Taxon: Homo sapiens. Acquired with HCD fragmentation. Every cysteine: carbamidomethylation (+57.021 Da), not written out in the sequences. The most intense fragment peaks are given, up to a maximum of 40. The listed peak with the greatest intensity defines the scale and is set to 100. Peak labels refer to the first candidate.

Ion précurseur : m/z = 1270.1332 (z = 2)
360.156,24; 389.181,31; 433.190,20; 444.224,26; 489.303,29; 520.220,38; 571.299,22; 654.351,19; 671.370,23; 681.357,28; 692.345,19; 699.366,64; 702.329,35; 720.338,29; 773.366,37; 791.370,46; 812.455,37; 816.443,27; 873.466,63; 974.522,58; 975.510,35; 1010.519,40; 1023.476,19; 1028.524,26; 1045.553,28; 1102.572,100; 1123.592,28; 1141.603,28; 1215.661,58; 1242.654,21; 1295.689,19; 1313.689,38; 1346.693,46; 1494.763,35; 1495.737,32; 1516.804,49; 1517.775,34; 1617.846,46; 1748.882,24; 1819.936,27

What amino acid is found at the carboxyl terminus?
Lysine [K].

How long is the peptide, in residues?
Length: 25 residues.

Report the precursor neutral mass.
Multiplying (m/z − 1.00728) by 2 gives a neutral mass of 2538.252 Da.

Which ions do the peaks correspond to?
489.30 -> y4+, 816.44 -> y7+ +PTE, 873.47 -> y8+ +G, 974.52 -> y9+ +T, 1045.55 -> y10+ +A, 1102.57 -> y11+ +G, 1215.66 -> y12+ +L, 1346.69 -> y13+ +M, 1516.80 -> y15+ +GL, 1617.85 -> y16+ +T, 1748.88 -> y17+ +M, 1819.94 -> y18+ +A, 1010.52 -> y20++ +SL, 389.18 -> b4+, 520.22 -> b5+ +M, 720.34 -> b7+ +SL, 791.37 -> b8+ +A, 1023.48 -> b10+ +MT, 1028.52 -> y10-NH3+, 702.33 -> b7-H2O+, 773.37 -> b8-H2O+, 692.35 -> a7+, 433.19 -> int PFGM

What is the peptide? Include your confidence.
SPFGMSLAMTGLMLGATGPTETQIK
Probability: 99%

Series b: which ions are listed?
b4, b5, b7, b8 and b10.

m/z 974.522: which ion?
The ion y9+ accounts for m/z 974.522: the last 9 residues (TGPTETQIK), charge 1+.

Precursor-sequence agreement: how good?
Calculation gives m/z 1270.1339, hence an error of -0.5 ppm.

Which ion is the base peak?
The ion observed at m/z 1102.572 is y11+. It represents the last 11 residues (GATGPTETQIK), charge 1+.